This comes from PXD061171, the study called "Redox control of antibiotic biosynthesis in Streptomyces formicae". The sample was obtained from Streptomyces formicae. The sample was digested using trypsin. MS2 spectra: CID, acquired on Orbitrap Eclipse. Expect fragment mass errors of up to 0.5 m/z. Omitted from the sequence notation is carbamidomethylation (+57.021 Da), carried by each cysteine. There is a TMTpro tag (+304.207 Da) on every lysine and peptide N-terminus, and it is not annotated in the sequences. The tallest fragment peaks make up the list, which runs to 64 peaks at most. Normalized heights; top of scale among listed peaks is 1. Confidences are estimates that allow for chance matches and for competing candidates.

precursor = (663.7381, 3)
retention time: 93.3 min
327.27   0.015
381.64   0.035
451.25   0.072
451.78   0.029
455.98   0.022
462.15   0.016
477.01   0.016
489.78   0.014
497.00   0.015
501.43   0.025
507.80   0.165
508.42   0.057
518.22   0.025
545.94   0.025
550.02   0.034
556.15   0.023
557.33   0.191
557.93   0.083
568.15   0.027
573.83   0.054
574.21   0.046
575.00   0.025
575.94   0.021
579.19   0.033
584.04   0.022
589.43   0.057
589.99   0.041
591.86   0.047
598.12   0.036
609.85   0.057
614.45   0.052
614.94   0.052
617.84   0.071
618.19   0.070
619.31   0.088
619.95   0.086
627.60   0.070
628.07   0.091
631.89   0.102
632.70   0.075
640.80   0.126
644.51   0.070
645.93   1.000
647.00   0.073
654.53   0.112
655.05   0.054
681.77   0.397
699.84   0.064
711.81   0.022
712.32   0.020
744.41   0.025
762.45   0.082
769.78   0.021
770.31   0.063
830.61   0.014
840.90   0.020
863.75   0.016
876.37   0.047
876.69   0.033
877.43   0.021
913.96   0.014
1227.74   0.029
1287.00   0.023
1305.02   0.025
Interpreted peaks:
ion	m/z
y4	762.45
y5 +N	876.37
b8++	507.80
b9++ +V	557.33
b10 +N	1227.74
b10++	614.45
y4-H2O	744.41
Candidates, best first:
- ANGILGALVNPDVK | 0.90
PTMs: only the fixed ones
Calculated monoisotopic mass: 1988.1916 Da
Mass error: +0.5 ppm
Intensity explained: 13%
Bond coverage: 3 of 13
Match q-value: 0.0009
Protein: Aldehyde dehydrogenase, PaaZ (KY5_4116c, A0A291QCD0)
Location: 391-404
Taxon: Streptomyces formicae
Measured neutral mass: 1988.192 Da
Residues whose order the peaks leave open: A1-L8, P11-K14